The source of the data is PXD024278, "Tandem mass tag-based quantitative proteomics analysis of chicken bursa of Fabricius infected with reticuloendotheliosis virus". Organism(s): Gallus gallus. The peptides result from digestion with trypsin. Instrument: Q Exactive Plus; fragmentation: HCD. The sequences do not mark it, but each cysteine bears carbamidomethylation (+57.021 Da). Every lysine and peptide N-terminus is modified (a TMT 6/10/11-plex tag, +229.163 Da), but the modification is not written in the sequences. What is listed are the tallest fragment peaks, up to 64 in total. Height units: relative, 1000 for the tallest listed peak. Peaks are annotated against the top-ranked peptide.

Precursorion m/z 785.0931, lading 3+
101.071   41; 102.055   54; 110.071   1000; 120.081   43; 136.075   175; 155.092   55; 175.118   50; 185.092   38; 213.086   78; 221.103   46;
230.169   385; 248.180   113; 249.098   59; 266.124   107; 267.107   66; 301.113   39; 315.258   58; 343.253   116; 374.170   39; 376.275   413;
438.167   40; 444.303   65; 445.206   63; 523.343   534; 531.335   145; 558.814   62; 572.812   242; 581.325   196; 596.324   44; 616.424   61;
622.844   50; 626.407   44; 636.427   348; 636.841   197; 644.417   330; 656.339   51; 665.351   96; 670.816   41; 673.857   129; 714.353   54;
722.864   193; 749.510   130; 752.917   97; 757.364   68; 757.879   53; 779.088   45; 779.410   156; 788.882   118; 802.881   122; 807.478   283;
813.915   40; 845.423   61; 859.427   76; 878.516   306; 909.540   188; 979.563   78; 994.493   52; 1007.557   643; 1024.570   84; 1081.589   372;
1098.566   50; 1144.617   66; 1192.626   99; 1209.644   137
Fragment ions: 376.275 -> y1 | 523.343 -> y2 | 636.427 -> y3 | 749.510 -> y4 | 909.540 -> y5 | 1024.570 -> y6 | 1081.589 -> y7 | 1209.644 -> y8 | 673.857 -> y9++ | 343.253 -> b1 | 444.303 -> b2 | 531.335 -> b3 | 644.417 -> b4 | 807.478 -> b5 | 878.516 -> b6 | 1007.557 -> b7 | 1144.617 -> b8 | 572.812 -> b8++ | 636.841 -> b9++ | 665.351 -> b10++ | 722.864 -> b11++ | 802.881 -> b12++ | 859.427 -> b13++ | 1192.626 -> y8-NH3 | 596.324 -> y8-H2O++ | 626.407 -> b4-H2O | 714.353 -> b11-NH3++ | 315.258 -> a1 | 616.424 -> a4 | 979.563 -> a7 | 779.088 -> parent-H2O+++ | 779.410 -> parent-NH3+++ | 249.098 -> EH-H2O internal | 266.124 -> HQ internal | 267.107 -> EH internal | 301.113 -> QGD internal | 101.071 -> Q immonium | 102.055 -> E immonium | 110.071 -> H immonium | 120.081 -> F immonium | 136.075 -> Y immonium | 230.169 -> cleaved tag
ID: LTSIYAEHQGDCLLFK 99%
Mods: only the fixed ones
Calculated monoisotopic mass: 2352.2553 Da
Matched intensity: 84%
Bonds covered: 15 of 15
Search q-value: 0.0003
Source protein: Mitotic spindle assembly checkpoint protein MAD1 (MAD1L1, A0A8V0ZC99)
Organism: Gallus gallus
Order not fixed by the main ion series: none